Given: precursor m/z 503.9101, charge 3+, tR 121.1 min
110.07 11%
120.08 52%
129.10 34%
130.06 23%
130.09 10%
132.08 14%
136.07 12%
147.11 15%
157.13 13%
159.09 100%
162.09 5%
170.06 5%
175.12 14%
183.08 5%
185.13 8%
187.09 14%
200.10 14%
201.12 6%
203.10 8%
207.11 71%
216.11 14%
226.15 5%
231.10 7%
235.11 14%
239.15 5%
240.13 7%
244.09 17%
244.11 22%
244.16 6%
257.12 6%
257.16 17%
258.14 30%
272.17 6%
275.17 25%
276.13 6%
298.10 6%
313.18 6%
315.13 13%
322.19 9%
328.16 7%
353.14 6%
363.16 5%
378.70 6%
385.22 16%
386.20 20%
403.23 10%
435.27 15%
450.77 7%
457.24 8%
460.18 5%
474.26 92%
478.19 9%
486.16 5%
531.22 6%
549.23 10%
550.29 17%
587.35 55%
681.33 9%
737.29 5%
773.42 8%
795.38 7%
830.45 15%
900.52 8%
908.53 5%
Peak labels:
ion	m/z
y1 +K	147.11
y2 +Q	275.17
y3 +Q	403.23
y4 +A	474.26
y5 +I	587.35
y6 +W	773.42
y7 +G	830.45
b2 +SF	235.11
b3 +Q	363.16
b4 +D	478.19
b5 +A	549.23
b7 +MG	737.29
y1-H2O	129.10
y1-NH3	130.09
y2-H2O	257.16
y2-NH3	258.14
y3-H2O	385.22
y3-NH3	386.20
y4-NH3	457.24
y6-NH3 2+	378.70
b4-H2O	460.18
b5-H2O	531.22
a2	207.11
internal IA-CO	157.13
internal IA	185.13
internal AQ	200.10
internal GW-CO	216.11
internal QD	244.09
internal GW	244.11
internal QQ	257.12
internal FQ	276.13
internal IAQ	313.18
internal QDA	315.13
internal AQQ	328.16
Imm-F	120.08
Imm-W	159.09
Rank 1: SFQDAMGWIAQQK
ID confidence: high
Also possible: nothing close
Mods: none; Chemical formula: C67H100N18O20S; Backbone bonds with an ion: 11 of 12; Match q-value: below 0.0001; Taxon: Sparus aurata; Measured neutral mass: 1508.708 Da

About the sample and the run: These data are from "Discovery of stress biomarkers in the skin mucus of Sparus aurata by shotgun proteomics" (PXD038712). The biological source of the sample is Sparus aurata. The peptides result from digestion with trypsin. Instrument used: Q Exactive.